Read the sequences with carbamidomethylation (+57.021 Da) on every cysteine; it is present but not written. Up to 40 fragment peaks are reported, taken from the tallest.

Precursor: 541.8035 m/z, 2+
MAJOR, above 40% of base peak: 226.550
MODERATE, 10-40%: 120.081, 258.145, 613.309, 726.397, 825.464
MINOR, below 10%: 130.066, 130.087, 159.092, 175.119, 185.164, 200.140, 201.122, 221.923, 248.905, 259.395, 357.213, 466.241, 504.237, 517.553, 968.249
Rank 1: SGLVIFFGSR
Estimated probability: 0.99
Other candidates: none
Modifications: none
Mass error: +0.4 ppm
Bond coverage: 5 of 9
Protein: NAD-binding protein (FOMPIDRAFT_1037691, S8DZ81)
Residues: 139-148
Neutral mass: 1081.592 Da
Residues whose order the peaks leave open: S1-L3, F7-S9
Interpreted peaks: 120.081 Imm-F, 175.119 y1, 258.145 b3, 357.213 b4, 466.241 y4, 613.309 y5, 726.397 y6, 825.464 y7

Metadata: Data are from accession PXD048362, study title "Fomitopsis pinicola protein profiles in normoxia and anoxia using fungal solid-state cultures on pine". Sample origin: Fomitopsis pinicola. Protease: trypsin. What were the spectra measured on? Orbitrap Exploris 480.